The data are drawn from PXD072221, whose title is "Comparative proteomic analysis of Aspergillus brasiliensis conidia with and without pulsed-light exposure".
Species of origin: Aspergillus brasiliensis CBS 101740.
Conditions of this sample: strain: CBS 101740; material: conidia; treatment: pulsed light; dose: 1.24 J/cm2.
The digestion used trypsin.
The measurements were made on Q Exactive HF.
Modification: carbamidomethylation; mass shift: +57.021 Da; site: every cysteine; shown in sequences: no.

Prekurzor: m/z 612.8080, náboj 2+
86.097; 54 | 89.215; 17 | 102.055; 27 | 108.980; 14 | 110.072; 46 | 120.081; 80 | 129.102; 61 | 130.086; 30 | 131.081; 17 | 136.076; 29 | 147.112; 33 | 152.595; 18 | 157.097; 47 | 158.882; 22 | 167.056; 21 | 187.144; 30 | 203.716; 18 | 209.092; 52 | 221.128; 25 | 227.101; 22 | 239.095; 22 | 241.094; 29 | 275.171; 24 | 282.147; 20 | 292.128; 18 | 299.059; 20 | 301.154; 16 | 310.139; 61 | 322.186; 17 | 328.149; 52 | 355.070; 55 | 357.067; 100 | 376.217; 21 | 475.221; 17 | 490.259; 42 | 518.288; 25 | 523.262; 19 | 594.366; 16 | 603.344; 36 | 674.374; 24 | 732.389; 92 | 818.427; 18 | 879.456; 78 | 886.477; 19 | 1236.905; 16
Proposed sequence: [Acetyl]-TTTFELNTGAK
Confidence in the match: confident, 99%
Modified residues: acetylation on the N-terminus
Molecular formula: C53H85N13O20
Calculated mass: 1223.6034 Da
Precursor error: -1.6 ppm
Matched intensity: 44%
Bond coverage: 7 of 10
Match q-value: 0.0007
Protein: D-xylose reductase [NAD(P)H] (ASPBRDRAFT_174976, A0A1L9UR43)
Species: Aspergillus brasiliensis
Precursor neutral mass: 1223.601 Da
Peaks accounted for: 732.39 y7, 120.08 F immonium, 879.46 y8, 129.10 y1-H2O, 86.10 L/I immonium, 328.15 b3-H2O, 490.26 y5, 603.34 y6, 147.11 y1, 130.09 y1-NH3, 102.06 E immonium, 275.17 y3, 227.10 b2-H2O, 376.22 y4, 475.22 b4-H2O